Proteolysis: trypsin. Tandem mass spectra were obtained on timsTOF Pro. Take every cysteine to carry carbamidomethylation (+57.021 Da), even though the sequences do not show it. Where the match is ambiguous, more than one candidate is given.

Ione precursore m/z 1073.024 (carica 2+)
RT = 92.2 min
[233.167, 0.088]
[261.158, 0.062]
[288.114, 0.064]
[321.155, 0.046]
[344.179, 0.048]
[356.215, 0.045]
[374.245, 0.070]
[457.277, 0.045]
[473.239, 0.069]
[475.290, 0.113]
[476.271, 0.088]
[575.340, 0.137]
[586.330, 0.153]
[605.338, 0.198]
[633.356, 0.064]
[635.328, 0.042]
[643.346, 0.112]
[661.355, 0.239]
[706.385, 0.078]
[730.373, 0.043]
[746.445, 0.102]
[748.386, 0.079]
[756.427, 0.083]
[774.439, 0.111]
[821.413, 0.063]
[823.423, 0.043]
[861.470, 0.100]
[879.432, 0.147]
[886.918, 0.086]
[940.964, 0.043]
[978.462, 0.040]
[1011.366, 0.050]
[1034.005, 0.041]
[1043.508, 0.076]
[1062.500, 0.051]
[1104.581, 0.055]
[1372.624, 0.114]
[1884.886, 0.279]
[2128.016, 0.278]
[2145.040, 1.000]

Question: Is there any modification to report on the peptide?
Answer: None.

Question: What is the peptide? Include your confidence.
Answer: FIITEGISENYGDMVDLTK [confident]

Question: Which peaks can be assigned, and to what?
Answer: a2 233.17; b2 261.16; internal ITE 344.18; b3 374.25; b4-H2O 457.28; b4 475.29; y4 476.27; y5 575.34; b5-H2O 586.33; a6 633.36; b6-H2O 643.35; b6 661.36; y6 706.39; a7 746.45; b7-H2O 756.43; b7 774.44; y7 821.41; b8 861.47; y17 1884.89; prec 2145.04